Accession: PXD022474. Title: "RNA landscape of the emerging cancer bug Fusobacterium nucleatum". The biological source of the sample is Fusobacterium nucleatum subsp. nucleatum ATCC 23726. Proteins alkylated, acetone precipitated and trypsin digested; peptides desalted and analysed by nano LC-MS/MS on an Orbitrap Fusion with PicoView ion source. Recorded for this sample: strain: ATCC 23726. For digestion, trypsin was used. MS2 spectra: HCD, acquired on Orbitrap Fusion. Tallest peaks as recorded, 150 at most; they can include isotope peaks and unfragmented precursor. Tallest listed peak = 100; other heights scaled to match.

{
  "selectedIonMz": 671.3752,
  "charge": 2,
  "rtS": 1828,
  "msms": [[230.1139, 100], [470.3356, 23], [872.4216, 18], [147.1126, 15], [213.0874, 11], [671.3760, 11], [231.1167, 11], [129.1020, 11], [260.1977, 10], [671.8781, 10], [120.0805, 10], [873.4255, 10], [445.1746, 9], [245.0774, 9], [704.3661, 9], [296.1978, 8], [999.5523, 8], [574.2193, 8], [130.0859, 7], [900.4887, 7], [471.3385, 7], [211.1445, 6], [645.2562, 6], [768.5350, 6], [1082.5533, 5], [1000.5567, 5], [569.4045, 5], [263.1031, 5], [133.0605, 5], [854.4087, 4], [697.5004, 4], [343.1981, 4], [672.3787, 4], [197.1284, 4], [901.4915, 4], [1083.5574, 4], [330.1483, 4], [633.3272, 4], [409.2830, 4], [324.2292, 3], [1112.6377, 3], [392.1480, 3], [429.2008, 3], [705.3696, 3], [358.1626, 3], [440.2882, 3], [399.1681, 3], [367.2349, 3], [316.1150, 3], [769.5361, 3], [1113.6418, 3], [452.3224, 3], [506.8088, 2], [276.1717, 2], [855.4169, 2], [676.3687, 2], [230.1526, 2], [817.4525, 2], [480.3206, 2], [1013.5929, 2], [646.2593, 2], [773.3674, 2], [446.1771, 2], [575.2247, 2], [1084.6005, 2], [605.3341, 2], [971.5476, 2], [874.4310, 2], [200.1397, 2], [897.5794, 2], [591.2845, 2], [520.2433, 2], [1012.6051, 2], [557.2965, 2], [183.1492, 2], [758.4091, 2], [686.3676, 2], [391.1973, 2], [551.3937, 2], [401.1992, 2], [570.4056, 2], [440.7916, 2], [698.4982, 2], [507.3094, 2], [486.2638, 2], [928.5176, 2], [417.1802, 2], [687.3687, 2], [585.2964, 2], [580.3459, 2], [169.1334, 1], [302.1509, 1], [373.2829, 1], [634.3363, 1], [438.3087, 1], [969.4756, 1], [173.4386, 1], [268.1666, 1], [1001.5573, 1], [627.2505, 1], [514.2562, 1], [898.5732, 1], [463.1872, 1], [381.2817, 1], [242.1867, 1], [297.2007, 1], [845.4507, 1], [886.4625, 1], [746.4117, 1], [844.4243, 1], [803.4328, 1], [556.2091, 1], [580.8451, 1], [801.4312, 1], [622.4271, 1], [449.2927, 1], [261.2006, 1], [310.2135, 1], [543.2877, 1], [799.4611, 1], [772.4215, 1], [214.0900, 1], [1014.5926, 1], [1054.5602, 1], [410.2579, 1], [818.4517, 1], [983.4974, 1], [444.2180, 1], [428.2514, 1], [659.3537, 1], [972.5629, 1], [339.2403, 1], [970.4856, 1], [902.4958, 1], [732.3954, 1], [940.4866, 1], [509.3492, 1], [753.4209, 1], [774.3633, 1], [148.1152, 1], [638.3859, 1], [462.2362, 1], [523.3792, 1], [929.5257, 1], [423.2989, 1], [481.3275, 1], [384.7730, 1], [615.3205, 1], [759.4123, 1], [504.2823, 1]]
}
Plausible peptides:
- (pyro)-QAFDEAKVPLIK: secure
PTMs: cyclisation to pyroglutamate on the N-terminus
Elemental formula: C63H100N14O18
Error: +1.4 ppm
Backbone bonds with an ion: 10 of 11
Measured neutral mass: 1340.736 Da
Residues whose order the peaks leave open: Q1-A2
Annotated peaks: 147.1126 -> y1+ | 260.1977 -> y2+ | 373.2829 -> y3+ | 470.3356 -> y4+ | 569.4045 -> y5+ | 697.5004 -> y6+ | 768.5350 -> y7+ | 384.7730 -> y7++ | 897.5794 -> y8+ | 449.2927 -> y8++ | 1012.6051 -> y9+ | 506.8088 -> y9++ | 580.3459 -> y10++ | 330.1483 -> b3+ | 445.1746 -> b4+ | 574.2193 -> b5+ | 645.2562 -> b6+ | 872.4216 -> b8+ | 969.4756 -> b9+ | 1082.5533 -> b10+ | 129.1020 -> y1-H2O+ | 130.0859 -> y1-NH3+ | 242.1867 -> y2-H2O+ | 452.3224 -> y4-H2O+ | 440.2882 -> y8-H2O++ | 556.2091 -> b5-H2O+ | 627.2505 -> b6-H2O+ | 854.4087 -> b8-H2O+ | 302.1509 -> a3+ | 417.1802 -> a4+ | 844.4243 -> a8+ | 1054.5602 -> a10+ | 671.3760 -> p++ | 310.2135 -> internal VPL | 316.1150 -> internal DEA | 324.2292 -> internal PLI | 392.1480 -> internal FDE | 423.2989 -> internal VPLI | 428.2514 -> internal EAKV | 438.3087 -> internal KVPL | 463.1872 -> internal AFDE | 120.0805 -> imm. F | 148.1152 -> y1+ isotope | 261.2006 -> y2+ isotope | 440.7916 -> y8-H2O++ isotope | 446.1771 -> b4+ isotope | 471.3385 -> y4+ isotope | 507.3094 -> y9++ isotope | 570.4056 -> y5+ isotope | 575.2247 -> b5+ isotope | 580.8451 -> y10++ isotope | 646.2593 -> b6+ isotope | 671.8781 -> p++ isotope | 672.3787 -> p++ 2nd isotope | 698.4982 -> y6+ isotope | 769.5361 -> y7+ isotope | 855.4169 -> b8-H2O+ isotope | 873.4255 -> b8+ isotope | 874.4310 -> b8+ 2nd isotope | 970.4856 -> b9+ isotope | 1083.5574 -> b10+ isotope